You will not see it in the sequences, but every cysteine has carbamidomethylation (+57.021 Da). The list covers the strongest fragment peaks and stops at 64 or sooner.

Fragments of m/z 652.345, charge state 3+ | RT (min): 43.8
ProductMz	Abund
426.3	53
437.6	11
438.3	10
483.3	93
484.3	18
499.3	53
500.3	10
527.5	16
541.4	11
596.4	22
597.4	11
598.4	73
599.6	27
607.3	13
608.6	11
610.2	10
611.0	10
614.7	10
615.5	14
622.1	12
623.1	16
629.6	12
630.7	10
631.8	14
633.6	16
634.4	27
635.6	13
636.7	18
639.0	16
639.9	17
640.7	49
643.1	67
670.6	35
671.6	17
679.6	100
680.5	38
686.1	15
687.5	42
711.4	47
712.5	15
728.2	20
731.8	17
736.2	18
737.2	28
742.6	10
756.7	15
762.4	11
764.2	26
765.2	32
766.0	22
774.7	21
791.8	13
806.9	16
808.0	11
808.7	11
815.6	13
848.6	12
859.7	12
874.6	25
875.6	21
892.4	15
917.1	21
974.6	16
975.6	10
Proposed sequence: VKAWIPIDGTYDLGPGPR (0.99)
Formula: C91H139N23O25
Monoisotopic mass: 1954.0312 Da
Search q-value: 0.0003
Order not fixed by the main ion series: V1-I5, P6-T10, P15-R18
Peak identities: 426.3 y4, 483.3 y5, 596.4 y6, 711.4 y7, 874.6 y8, 679.6 y13^2, 598.4 b5, 541.4 b10^2, 623.1 b11^2, 737.2 b13^2, 765.2 b14^2, 484.3 y5+i, 597.4 y6+i, 712.5 y7+i

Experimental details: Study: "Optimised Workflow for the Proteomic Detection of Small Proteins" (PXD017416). Origin (species): Bacillus subtilis subsp. subtilis str. 168. Protease: trypsin. Fragmentation mode: CID. Fragment masses are of low resolution, good to about 0.5 m/z.